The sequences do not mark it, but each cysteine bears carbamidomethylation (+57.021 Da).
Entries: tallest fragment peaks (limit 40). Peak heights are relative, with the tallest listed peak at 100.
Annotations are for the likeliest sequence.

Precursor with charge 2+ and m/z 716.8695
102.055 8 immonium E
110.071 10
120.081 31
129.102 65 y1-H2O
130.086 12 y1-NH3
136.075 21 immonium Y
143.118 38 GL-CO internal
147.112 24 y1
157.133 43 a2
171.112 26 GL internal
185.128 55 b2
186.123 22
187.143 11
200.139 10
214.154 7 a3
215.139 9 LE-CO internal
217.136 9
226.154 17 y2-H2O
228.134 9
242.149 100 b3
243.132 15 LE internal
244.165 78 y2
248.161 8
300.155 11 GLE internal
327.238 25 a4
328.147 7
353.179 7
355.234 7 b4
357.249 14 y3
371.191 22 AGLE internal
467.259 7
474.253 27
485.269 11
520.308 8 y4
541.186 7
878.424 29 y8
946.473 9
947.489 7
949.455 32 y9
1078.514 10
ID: IAGLEAGADDYLPK
Assignment confidence: 0.99
Calculated monoisotopic mass: 1431.7246 Da
Intensity explained: 77%
Bond coverage: 9 of 13
Measured neutral mass: 1431.724 Da
Order not shown by the fragments: I1-A2, G7-D10

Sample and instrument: The protease here was trypsin. The mass spectrometer used for acquisition was Q Exactive. Where isotope peaks gave a fragment's charge, it was converted to its singly charged m/z.